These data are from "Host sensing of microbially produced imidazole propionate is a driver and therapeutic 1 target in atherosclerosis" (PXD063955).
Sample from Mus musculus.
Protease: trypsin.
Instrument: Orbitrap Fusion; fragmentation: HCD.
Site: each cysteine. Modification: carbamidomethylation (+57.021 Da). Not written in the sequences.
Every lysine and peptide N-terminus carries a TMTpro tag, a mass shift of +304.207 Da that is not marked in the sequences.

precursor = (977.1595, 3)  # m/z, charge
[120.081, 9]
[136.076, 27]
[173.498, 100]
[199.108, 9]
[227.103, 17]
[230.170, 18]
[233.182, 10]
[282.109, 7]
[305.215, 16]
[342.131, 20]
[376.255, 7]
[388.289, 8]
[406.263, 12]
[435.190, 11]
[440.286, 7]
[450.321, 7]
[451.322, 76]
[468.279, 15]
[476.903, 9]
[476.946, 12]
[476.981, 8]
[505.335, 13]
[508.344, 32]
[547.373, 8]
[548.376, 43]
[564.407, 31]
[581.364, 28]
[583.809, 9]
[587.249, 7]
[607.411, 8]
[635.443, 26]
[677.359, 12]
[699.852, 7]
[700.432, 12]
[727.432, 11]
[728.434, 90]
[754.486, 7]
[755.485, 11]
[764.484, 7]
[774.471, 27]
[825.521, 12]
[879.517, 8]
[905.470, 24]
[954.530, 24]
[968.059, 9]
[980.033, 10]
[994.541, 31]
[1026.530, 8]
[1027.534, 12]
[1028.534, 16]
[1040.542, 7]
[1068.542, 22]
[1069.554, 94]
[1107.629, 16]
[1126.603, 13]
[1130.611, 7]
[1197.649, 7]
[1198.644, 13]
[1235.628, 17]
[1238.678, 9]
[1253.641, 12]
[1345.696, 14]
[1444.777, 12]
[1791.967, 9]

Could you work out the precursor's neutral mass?
The neutral mass is 2928.457 Da, from (m/z − 1.00728) × 3.

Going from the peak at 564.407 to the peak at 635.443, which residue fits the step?
Spacing 71.036 -> alanine (A), residue mass 71.037.

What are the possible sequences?
YLFPEDPSYSSTMIDDEALK
Confidence: 99%

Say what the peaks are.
{"120.08": "imm(F)", "136.08": "imm(Y)", "199.11": "int PE-CO", "227.10": "int PE", "305.22": "intact tag", "342.13": "int PED", "435.19": "int PSYS", "440.29": "a1", "451.32": "y1", "468.28": "b1", "564.41": "y2", "581.36": "b2", "635.44": "y3", "700.43": "a3", "728.43": "b3", "764.48": "y4", "879.52": "y5", "954.53": "b5", "994.54": "y6", "1069.55": "b6", "1107.63": "y7", "1235.63": "b8-H2O", "1238.68": "y8", "1253.64": "b8"}

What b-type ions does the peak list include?
b1, b2, b3, b5, b6 and b8.